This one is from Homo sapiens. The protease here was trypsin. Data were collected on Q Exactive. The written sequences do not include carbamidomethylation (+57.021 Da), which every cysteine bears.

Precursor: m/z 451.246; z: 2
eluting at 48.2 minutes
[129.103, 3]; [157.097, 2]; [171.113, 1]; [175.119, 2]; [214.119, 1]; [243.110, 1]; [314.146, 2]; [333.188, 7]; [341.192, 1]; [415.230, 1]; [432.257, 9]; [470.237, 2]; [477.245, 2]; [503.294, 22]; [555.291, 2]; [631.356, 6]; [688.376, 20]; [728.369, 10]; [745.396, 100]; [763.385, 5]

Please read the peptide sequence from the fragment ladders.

The 2+ precursor ion, m/z 451.246, has neutral mass 900.477 Da.

Reading from the C-terminal end, the y series starts at water plus a proton (19.018):
y1 175.119: +156.101 = R
y3 333.188: +158.069 = possibly A + S, or G + T
y4 432.257: +99.069 = V
y5 503.294: +71.037 = A
y6 631.356: +128.062 = Q
y7 688.376: +57.020 = G
y8 745.396: +57.020 = G
Last y ion to MH+: 156.09 = possibly R, or G + V

b-ion ladder, read starting at the N-terminus, from a single proton (1.007):
b? 157.097: +156.090 = possibly R, or G + V
b? 214.119: +57.022 = G
b? 470.237: +256.118 = maybe Q + Q

Together the steps give [gap 156.090]GGQAV[gap 158.069]R, with each open stretch written as its mass.

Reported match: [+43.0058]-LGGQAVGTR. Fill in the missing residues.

Gap 156.090 -> [+43.0058]-L (156.090)
Gap 158.069 -> GT (158.069)
Peptide mass: 900.478 Da (calculated).

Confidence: 85%
Fragment ions: a1+ = 129.103, b1+ = 157.097, internal-AV = 171.113, y1+ = 175.119, b2+ = 214.119, internal-GGQ = 243.110, internal-GGQA = 314.146, y3+ = 333.188, y4-NH3+ = 415.230, y4+ = 432.257, b5+ = 470.237, y5+ = 503.294, y6+ = 631.356, y7+ = 688.376, y8-NH3+ = 728.369, y8+ = 745.396